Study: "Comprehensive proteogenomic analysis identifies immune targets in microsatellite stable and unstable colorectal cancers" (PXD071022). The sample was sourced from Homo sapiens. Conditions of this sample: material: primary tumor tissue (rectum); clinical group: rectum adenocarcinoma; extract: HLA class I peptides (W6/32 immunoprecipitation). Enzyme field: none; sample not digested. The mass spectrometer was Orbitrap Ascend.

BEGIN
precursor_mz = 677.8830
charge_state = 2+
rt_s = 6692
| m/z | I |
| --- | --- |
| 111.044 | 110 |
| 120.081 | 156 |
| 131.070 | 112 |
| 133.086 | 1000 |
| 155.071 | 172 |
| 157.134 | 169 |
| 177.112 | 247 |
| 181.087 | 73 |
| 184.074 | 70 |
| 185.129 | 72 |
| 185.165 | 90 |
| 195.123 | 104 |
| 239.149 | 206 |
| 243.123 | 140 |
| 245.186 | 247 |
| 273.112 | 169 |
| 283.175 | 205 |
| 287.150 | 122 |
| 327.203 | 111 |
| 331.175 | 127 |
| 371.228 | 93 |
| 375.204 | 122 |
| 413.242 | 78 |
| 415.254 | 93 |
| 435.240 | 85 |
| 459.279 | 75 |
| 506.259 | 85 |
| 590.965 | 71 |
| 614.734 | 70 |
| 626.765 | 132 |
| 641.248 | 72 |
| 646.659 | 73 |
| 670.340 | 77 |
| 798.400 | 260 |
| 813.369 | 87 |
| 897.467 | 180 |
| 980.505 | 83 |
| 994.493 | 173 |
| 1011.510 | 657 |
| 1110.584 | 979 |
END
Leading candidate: ALLDEQQVNVLL (confidence 99%)
Modifications: none
Precursor mass error: +0.8 ppm
Explained intensity: 41%
Bonds covered: 7 of 11
Order not shown by the fragments: A1-L2, L3-D4, E5-Q6
Ion assignments: 245.186 [y2] | 185.129 [b2] | 413.242 [b4] | 670.340 [b6] | 798.400 [b7] | 897.467 [b8] | 1011.510 [b9] | 1110.584 [b10] | 994.493 [b9-NH3] | 157.134 [a2] | 327.203 [internal NVL]